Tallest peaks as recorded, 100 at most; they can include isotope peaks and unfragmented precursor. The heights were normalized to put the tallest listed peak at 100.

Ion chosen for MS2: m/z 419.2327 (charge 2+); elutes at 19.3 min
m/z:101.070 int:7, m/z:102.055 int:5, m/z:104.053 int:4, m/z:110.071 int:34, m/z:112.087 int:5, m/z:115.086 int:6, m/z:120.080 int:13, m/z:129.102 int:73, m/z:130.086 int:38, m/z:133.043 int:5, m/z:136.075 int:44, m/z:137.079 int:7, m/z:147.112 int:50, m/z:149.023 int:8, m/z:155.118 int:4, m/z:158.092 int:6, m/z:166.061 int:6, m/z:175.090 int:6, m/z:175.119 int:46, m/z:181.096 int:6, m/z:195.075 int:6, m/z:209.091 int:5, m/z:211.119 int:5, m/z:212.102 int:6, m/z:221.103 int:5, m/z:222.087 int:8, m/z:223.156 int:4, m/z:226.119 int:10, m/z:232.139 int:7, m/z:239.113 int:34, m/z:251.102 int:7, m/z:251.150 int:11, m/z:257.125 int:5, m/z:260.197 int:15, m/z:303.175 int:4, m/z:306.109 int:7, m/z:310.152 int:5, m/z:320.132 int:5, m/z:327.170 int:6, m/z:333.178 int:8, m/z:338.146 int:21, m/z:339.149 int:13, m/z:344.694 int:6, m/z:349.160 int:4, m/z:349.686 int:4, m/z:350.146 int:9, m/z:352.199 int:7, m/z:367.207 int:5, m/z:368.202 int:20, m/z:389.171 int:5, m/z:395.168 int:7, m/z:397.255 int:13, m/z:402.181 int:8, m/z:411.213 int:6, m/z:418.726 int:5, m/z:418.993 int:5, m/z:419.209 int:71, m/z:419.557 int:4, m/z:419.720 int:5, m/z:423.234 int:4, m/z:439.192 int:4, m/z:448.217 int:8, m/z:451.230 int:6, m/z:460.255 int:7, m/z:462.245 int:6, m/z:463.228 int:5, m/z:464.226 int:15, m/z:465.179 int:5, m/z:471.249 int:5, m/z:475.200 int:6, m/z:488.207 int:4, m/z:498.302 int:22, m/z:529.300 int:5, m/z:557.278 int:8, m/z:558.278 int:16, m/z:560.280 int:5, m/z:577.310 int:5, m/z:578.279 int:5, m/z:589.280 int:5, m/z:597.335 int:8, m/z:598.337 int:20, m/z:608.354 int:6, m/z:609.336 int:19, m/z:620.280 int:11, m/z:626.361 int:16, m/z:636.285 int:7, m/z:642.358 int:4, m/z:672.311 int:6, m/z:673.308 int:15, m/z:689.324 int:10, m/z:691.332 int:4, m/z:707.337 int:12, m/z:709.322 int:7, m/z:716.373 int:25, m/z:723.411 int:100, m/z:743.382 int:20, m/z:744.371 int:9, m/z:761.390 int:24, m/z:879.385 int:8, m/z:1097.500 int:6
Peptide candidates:
- NPQTHLK, probability 0.99
Calculated mass: 836.4505 Da | Error: +0.5 ppm | Share of listed intensity explained: 35% | Bonds covered: 6 of 6 | Precursor neutral mass: 836.451 Da
Marked peaks:
147.112 y1
260.197 y2
397.255 y3
498.302 y4
626.361 y5
723.411 y6
212.102 b2
129.102 y1-18
130.086 y1-17
608.354 y5-18
609.336 y5-17
195.075 b2-17
352.199 THL internal
464.226 PQTH internal
577.310 PQTHL internal
101.070 immonium Q
110.071 immonium H

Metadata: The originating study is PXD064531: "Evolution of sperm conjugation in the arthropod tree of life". Experimental condition: organism: Cuerna striata; material: spermatostyles (pooled from several males); extract: SDS-PAGE gel slice, in-gel tryptic digest; fraction: gel slice 2. Digest: trypsin. Mass spectrometer: Orbitrap Fusion Lumos.